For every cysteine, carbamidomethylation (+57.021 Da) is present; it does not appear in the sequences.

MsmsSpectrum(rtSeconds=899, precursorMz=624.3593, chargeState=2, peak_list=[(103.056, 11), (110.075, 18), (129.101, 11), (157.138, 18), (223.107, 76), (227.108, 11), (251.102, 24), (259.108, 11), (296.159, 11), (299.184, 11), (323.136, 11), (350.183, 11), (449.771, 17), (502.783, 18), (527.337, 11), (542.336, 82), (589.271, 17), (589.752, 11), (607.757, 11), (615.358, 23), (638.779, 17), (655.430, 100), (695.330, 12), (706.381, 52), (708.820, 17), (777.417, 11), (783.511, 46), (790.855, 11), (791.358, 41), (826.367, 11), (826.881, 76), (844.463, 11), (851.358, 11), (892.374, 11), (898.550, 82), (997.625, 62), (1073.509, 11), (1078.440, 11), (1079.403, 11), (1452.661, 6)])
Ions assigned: {"542.34": "y5", "655.43": "y6", "783.51": "y7", "898.55": "y8", "449.77": "y8^2", "997.63": "y9", "251.10": "b2", "706.38": "b6", "777.42": "b7", "502.78": "b9^2", "223.11": "a2", "615.36": "prec-H2O^2", "299.18": "internal AAR"}
Peptide: SYVDKIAARPK, probability 99%
Chemical formula: C56H94N16O16 | Calculated monoisotopic mass: 1246.7034 Da | Share of listed intensity explained: 59% | Cleavages seen: 7 of 10 | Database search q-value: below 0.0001 | Neutral mass: 1246.704 Da | Residues whose order the peaks leave open: S1-Y2, A8-R9, P10-K11

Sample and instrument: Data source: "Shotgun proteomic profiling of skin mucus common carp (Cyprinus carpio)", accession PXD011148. The sample was taken from Cyprinus carpio. Experimental condition: material: skin mucus; treatment: Ichthyophthirius multifiliis exposure by cohabitation; time: 1 day post-exposure; group: exposed 1 day. Protein digestion was performed with trypsin. Spectra from TripleTOF 5600.